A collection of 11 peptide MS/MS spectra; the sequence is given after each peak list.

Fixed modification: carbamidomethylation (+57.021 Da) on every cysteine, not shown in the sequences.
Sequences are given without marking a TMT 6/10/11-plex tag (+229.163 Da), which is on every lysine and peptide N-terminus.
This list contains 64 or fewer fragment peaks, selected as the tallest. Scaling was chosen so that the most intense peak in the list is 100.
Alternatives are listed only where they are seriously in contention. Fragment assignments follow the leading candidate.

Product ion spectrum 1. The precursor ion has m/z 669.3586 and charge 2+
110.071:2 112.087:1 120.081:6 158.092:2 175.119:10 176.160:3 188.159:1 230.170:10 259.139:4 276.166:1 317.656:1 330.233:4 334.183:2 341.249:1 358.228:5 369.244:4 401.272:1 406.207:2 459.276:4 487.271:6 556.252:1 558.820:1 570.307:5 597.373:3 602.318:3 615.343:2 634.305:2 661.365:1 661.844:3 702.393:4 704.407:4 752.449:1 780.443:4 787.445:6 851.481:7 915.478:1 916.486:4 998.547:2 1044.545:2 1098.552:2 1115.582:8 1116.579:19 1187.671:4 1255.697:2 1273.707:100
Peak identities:
- 175.119: y1 +R
- 276.166: y2 +T
- 704.407: y6
- 358.228: b1 +Q
- 487.271: b2 +E
- 634.305: b3 +M(ox)
- 915.478: b6 +PLA
- 158.092: y1-NH3
- 259.139: y2-NH3
- 406.207: y3-NH3
- 787.445: y7-CH4SO
- 916.486: y8-CH4SO
- 570.307: b3-CH4SO
- 780.443: b5-CH4SO
- 851.481: b6-CH4SO
- 998.547: b7-CH4SO
- 1044.545: b7-H2O
- 330.233: a1
- 459.276: a2
- 112.087: imm. R-NH3
- 120.081: imm. F
- 230.170: cleaved tag
Leading candidate: QEM(ox)PLAFTR
Confidence in the match: secure
Calculated monoisotopic mass: 1336.7012 Da | Taxon: Nematostella vectensis

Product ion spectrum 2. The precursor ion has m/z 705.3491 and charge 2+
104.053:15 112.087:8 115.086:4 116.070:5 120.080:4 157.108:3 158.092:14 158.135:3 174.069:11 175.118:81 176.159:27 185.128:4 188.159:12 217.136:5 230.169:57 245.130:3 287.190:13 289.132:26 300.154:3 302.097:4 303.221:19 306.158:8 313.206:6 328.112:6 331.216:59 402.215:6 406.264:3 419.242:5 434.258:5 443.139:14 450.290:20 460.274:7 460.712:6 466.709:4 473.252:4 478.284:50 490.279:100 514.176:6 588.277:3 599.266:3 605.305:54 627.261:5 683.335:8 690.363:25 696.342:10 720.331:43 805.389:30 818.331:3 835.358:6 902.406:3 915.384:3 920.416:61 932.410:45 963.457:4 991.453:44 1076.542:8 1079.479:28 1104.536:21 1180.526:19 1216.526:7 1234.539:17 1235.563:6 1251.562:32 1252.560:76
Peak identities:
- 175.118: y1 +R
- 306.158: y2 +M
- 419.242: y3 +L
- 490.279: y4 +A
- 605.305: y5 +D
- 720.331: y6 +D
- 835.358: y7 +D
- 932.410: y8 +P
- 466.709: y8++
- 1079.479: y9 +F
- 331.216: b1 +T
- 478.284: b2 +F
- 690.363: b4 +PD
- 805.389: b5 +D
- 920.416: b6 +D
- 991.453: b7 +A
- 1104.536: b8 +L
- 157.108: y1-H2O
- 158.092: y1-NH3
- 289.132: y2-NH3
- 402.215: y3-NH3
- 473.252: y4-NH3
- 588.277: y5-NH3
- 818.331: y7-NH3
- 915.384: y8-NH3
- 460.274: b2-H2O
- 902.406: b6-H2O
- 303.221: a1
- 450.290: a2
- 963.457: a7
- 1076.542: a8
- 696.342: prec-H2O++
- 185.128: internal-AL
- 217.136: internal-LM-CO
- 245.130: internal-LM
- 300.154: internal-DAL
- 302.097: internal-DDA
- 328.112: internal-PDD
- 443.139: internal-PDDD
- 514.176: internal-PDDDA
- 627.261: internal-PDDDAL
- 104.053: imm. M
- 112.087: imm. R-NH3
- 120.080: imm. F
- 230.169: cleaved tag
Leading candidate: TFPDDDALMR
Confidence in the match: secure
Calculated monoisotopic mass: 1408.6860 Da | Taxon: Nematostella vectensis

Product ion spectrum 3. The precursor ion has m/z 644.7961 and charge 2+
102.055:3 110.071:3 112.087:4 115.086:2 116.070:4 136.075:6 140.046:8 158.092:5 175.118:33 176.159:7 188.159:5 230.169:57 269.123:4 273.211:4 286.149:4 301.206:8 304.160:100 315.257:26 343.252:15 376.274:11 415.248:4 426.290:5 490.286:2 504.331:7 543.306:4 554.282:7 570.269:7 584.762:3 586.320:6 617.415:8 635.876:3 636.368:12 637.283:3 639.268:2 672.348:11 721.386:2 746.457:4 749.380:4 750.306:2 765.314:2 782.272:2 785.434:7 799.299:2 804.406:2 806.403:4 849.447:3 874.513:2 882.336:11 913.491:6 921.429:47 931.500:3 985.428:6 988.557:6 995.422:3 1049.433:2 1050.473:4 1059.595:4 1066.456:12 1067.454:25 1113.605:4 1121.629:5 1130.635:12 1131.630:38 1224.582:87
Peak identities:
- 175.118: y1 +R
- 304.160: y2 +E
- 639.268: y5 +YGD
- 799.299: y6 +C
- 343.252: b1 +I
- 490.286: b2 +M(ox)
- 985.428: b6
- 158.092: y1-NH3
- 286.149: y2-H2O
- 782.272: y6-NH3
- 882.336: y7-CH4SO
- 426.290: b2-CH4SO
- 586.320: b3-CH4SO
- 749.380: b4-CH4SO
- 806.403: b5-CH4SO
- 921.429: b6-CH4SO
- 1050.473: b7-CH4SO
- 315.257: a1
- 102.055: imm. E
- 112.087: imm. R-NH3
- 136.075: imm. Y
- 230.169: cleaved tag
Leading candidate: IM(ox)CYGDER
Confidence in the match: secure
Calculated monoisotopic mass: 1287.5790 Da | Taxon: Nematostella vectensis

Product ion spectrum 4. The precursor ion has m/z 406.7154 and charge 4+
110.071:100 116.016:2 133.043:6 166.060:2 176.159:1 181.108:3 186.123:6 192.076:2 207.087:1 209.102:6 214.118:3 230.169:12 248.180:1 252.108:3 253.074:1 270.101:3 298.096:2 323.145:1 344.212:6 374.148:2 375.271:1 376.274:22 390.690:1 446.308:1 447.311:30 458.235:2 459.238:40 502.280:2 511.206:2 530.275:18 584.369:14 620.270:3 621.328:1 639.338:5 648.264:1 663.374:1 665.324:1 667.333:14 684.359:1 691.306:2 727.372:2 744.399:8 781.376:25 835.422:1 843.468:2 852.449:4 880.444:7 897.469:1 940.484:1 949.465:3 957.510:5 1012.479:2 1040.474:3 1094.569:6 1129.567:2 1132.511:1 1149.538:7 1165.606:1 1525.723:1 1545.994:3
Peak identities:
- 376.274: y1 +K
- 447.311: y2 +A
- 584.369: y3 +H
- 744.399: y4 +C
- 843.468: y5 +V
- 957.510: y6 +N
- 1094.569: y7 +H
- 1165.606: y8 +A
- 344.212: b1 +N
- 459.238: b2 +D
- 530.275: b3 +A
- 667.333: b4 +H
- 781.376: b5 +N
- 880.444: b6 +V
- 1040.474: b7 +C
- 727.372: y4-NH3
- 940.484: y6-NH3
- 502.280: a3
- 639.338: a4
- 852.449: a6
- 1012.479: a7
- 181.108: internal-AH-CO
- 186.123: internal-NV-CO
- 209.102: internal-AH
- 214.118: internal-NV
- 252.108: internal-HN
- 270.101: internal-CH-CO
- 298.096: internal-CH
- 323.145: internal-AHN
- 374.148: internal-NVC
- 511.206: internal-HNVC
- 110.071: imm. H
- 133.043: imm. C(cam)
- 230.169: cleaved tag
Leading candidate: NDAHNVCHAK
Confidence in the match: secure
Calculated monoisotopic mass: 1622.8353 Da | Taxon: Nematostella vectensis

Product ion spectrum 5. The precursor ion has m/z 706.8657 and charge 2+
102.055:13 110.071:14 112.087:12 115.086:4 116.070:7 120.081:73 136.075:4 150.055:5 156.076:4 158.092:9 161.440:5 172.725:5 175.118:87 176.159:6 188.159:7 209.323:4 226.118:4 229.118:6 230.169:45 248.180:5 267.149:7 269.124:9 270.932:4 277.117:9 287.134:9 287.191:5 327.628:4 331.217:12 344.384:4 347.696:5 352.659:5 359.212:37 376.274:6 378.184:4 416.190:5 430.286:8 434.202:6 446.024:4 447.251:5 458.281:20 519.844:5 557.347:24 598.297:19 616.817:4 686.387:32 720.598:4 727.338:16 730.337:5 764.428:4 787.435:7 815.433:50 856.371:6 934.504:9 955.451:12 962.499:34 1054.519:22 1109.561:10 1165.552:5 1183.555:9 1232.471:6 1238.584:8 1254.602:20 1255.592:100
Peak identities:
- 175.118: y1 +R
- 598.297: y4 +FFE
- 727.338: y5 +E
- 955.451: y7 +VE
- 1054.519: y8 +V
- 359.212: b1 +E
- 458.281: b2 +V
- 557.347: b3 +V
- 686.387: b4 +E
- 815.433: b5 +E
- 962.499: b6 +F
- 1109.561: b7 +F
- 158.092: y1-NH3
- 287.134: y2-NH3
- 434.202: y3-NH3
- 331.217: a1
- 430.286: a2
- 787.435: a5
- 934.504: a6
- 229.118: internal-VE
- 277.117: internal-EF
- 102.055: imm. E
- 112.087: imm. R-NH3
- 120.081: imm. F
- 230.169: cleaved tag
Leading candidate: EVVEEFFER
Confidence in the match: secure
Calculated monoisotopic mass: 1411.7186 Da | Taxon: Nematostella vectensis

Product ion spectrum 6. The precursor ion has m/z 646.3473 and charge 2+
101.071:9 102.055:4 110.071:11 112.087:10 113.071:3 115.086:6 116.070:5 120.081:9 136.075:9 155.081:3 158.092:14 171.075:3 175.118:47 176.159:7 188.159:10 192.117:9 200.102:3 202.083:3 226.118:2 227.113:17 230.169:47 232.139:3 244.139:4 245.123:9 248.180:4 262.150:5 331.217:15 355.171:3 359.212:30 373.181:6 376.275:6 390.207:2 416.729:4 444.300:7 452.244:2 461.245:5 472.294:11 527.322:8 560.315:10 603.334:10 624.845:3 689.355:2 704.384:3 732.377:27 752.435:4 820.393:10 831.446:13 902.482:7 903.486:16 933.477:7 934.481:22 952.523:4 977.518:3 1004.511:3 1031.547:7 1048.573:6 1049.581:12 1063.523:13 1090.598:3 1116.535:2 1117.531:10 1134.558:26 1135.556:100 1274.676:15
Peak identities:
- 175.118: y1 +R
- 262.150: y2 +S
- 390.207: y3 +Q
- 461.245: y4 +A
- 560.315: y5 +V
- 689.355: y6 +E
- 820.393: y7 +M
- 933.477: y8 +I
- 359.212: b1 +E
- 472.294: b2 +I
- 603.334: b3 +M
- 732.377: b4 +E
- 831.446: b5 +V
- 902.482: b6 +A
- 158.092: y1-NH3
- 244.139: y2-H2O
- 245.123: y2-NH3
- 373.181: y3-NH3
- 331.217: a1
- 444.300: a2
- 704.384: a4
- 101.071: imm. Q
- 102.055: imm. E
- 112.087: imm. R-NH3
- 230.169: cleaved tag
Leading candidate: EIMEVAQSR
Confidence in the match: secure
Calculated monoisotopic mass: 1290.6805 Da | Taxon: Nematostella vectensis

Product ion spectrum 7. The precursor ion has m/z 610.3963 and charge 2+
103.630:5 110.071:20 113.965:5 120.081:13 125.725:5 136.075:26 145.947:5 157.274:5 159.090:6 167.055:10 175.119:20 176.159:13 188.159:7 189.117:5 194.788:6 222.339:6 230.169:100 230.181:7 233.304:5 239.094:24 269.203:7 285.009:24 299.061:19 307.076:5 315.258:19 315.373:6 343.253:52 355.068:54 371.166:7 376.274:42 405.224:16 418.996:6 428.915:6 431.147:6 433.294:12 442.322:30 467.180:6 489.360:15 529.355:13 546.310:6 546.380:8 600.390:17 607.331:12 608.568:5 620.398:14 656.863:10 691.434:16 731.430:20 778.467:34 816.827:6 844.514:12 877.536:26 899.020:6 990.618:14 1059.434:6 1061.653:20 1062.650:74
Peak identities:
- 376.274: y1 +K
- 489.360: y2 +L
- 620.398: y3 +M
- 691.434: y4 +A
- 778.467: y5 +S
- 877.536: y6 +V
- 343.253: b1 +L
- 442.322: b2 +V
- 529.355: b3 +S
- 600.390: b4 +A
- 731.430: b5 +M
- 844.514: b6 +L
- 315.258: a1
- 230.169: cleaved tag
Leading candidate: LVSAMLK
Confidence in the match: secure
Calculated monoisotopic mass: 1218.7776 Da | Taxon: Nematostella vectensis

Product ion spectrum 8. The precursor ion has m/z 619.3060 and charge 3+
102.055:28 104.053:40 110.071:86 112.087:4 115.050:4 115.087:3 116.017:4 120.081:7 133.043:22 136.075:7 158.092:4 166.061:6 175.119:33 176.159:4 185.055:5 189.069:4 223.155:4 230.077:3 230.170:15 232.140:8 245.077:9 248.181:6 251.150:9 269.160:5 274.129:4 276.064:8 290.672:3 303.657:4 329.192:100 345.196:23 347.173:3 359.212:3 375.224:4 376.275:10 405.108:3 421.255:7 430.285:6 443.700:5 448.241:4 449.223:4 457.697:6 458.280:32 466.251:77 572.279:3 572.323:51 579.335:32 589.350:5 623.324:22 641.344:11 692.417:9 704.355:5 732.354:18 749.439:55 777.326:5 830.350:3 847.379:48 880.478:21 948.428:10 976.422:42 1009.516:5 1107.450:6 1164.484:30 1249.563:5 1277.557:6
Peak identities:
- 175.119: y1 +R
- 232.140: y2 +G
- 329.192: y3 +P
- 466.251: y4 +H
- 579.335: y5 +I
- 692.417: y6 +L
- 749.439: y7 +G
- 375.224: y7++
- 880.478: y8 +M
- 1009.516: y9 +E
- 345.196: b1 +D
- 458.280: b2 +L
- 572.323: b3 +N
- 732.354: b4 +C
- 847.379: b5 +D
- 976.422: b6 +E
- 1164.484: b8 +MG
- 1277.557: b9 +L
- 158.092: y1-NH3
- 448.241: y4-H2O
- 449.223: y4-NH3
- 830.350: b5-NH3
- 430.285: a2
- 704.355: a4
- 948.428: a6
- 189.069: internal-MG
- 223.155: internal-IH-CO
- 245.077: internal-DE
- 251.150: internal-IH
- 276.064: internal-CD
- 405.108: internal-CDE
- 421.255: internal-GLIH
- 102.055: imm. E
- 104.053: imm. M
- 110.071: imm. H
- 112.087: imm. R-NH3
- 133.043: imm. C(cam)
- 230.170: cleaved tag
Leading candidate: DLNCDEMGLIHPGR
Confidence in the match: secure
Calculated monoisotopic mass: 1854.8919 Da | Taxon: Nematostella vectensis

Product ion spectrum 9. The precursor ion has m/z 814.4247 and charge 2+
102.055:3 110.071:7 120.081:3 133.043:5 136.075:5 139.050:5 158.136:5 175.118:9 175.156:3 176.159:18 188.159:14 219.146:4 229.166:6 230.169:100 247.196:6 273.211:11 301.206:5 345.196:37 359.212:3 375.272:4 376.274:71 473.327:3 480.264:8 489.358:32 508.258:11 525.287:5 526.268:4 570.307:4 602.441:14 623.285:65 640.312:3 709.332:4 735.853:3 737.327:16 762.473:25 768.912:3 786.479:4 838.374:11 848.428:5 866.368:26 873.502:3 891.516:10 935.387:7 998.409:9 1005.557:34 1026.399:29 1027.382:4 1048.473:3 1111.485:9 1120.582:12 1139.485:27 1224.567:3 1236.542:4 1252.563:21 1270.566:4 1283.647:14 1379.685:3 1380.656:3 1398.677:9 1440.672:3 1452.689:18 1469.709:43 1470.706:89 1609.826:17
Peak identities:
- 376.274: y1 +K
- 489.358: y2 +L
- 602.441: y3 +L
- 762.473: y4 +C
- 891.516: y5 +E
- 1005.557: y6 +N
- 1120.582: y7 +D
- 1283.647: y8 +Y
- 345.196: b1 +D
- 508.258: b2 +Y
- 623.285: b3 +D
- 737.327: b4 +N
- 866.368: b5 +E
- 1026.399: b6 +C
- 1139.485: b7 +L
- 1252.563: b8 +L
- 873.502: y5-H2O
- 480.264: a2
- 709.332: a4
- 838.374: a5
- 998.409: a6
- 1111.485: a7
- 1224.567: a8
- 102.055: imm. E
- 133.043: imm. C(cam)
- 136.075: imm. Y
- 230.169: cleaved tag
Leading candidate: DYDNECLLK
Confidence in the match: secure
Calculated monoisotopic mass: 1626.8329 Da

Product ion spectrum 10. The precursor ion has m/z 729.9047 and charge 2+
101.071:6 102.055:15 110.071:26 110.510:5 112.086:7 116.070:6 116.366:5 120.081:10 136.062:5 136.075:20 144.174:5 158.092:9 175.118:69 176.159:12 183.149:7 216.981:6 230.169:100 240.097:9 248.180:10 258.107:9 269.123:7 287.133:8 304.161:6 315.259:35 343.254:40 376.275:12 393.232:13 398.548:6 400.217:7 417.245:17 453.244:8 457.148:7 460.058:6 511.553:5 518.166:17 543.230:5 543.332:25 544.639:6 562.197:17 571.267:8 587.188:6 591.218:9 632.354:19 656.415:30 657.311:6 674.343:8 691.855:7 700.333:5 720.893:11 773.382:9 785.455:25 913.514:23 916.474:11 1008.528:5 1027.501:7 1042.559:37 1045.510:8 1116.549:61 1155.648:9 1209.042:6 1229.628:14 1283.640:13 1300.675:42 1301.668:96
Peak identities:
- 175.118: y1 +R
- 304.161: y2 +E
- 417.245: y3 +I
- 674.343: y5 +QE
- 916.474: y7 +LE
- 1045.510: y8 +E
- 1116.549: y9 +A
- 343.254: b1 +I
- 543.332: b3 +AE
- 656.415: b4 +L
- 785.455: b5 +E
- 913.514: b6 +Q
- 1042.559: b7 +E
- 1155.648: b8 +I
- 158.092: y1-NH3
- 287.133: y2-NH3
- 400.217: y3-NH3
- 657.311: y5-NH3
- 1027.501: y8-H2O
- 315.259: a1
- 720.893: prec-H2O++
- 240.097: internal-EQ-H2O
- 258.107: internal-EQ
- 101.071: imm. Q
- 102.055: imm. E
- 112.086: imm. R-NH3
- 230.169: cleaved tag
Leading candidate: IAELEQEIER
Confidence in the match: secure
Calculated monoisotopic mass: 1457.7929 Da | Taxon: Nematostella vectensis

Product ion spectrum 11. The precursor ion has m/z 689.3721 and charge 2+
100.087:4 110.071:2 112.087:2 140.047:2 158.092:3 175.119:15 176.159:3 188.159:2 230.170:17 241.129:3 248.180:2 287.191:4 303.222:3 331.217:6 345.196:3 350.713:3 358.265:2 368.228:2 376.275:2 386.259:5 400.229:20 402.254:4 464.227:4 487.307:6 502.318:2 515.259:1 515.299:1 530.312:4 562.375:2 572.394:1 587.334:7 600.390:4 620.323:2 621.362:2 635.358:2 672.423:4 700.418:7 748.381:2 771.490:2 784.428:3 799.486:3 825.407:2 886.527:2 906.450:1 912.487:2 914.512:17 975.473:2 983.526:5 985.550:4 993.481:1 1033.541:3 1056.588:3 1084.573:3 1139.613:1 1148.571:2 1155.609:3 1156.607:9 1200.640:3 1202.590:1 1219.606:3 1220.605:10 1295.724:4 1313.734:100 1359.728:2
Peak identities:
- 175.119: y1 +R
- 464.227: y4 +AAM(ox)
- 331.217: b1 +T
- 402.254: b2 +A
- 530.312: b3 +Q
- 587.334: b4 +G
- 700.418: b5 +I
- 799.486: b6 +V
- 914.512: b7 +D
- 985.550: b8 +A
- 1056.588: b9 +A
- 158.092: y1-NH3
- 400.229: y4-CH4SO
- 784.428: y8-CH4SO
- 912.487: y9-CH4SO
- 983.526: y10-CH4SO
- 515.259: y10-H2O++
- 303.222: a1
- 502.318: a3
- 672.423: a5
- 771.490: a6
- 112.087: imm. R-NH3
- 230.170: cleaved tag
Leading candidate: TAQGIVDAAM(ox)R
Confidence in the match: secure
Calculated monoisotopic mass: 1376.7285 Da | Taxon: Nematostella vectensis

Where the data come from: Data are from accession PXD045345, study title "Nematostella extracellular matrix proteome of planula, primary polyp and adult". The sample comes from Nematostella vectensis. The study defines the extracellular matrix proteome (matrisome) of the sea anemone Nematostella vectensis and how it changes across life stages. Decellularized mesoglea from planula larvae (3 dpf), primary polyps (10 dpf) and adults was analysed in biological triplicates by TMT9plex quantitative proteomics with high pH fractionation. Digestion of the proteins employed trypsin. Note that the instrument was Q Exactive.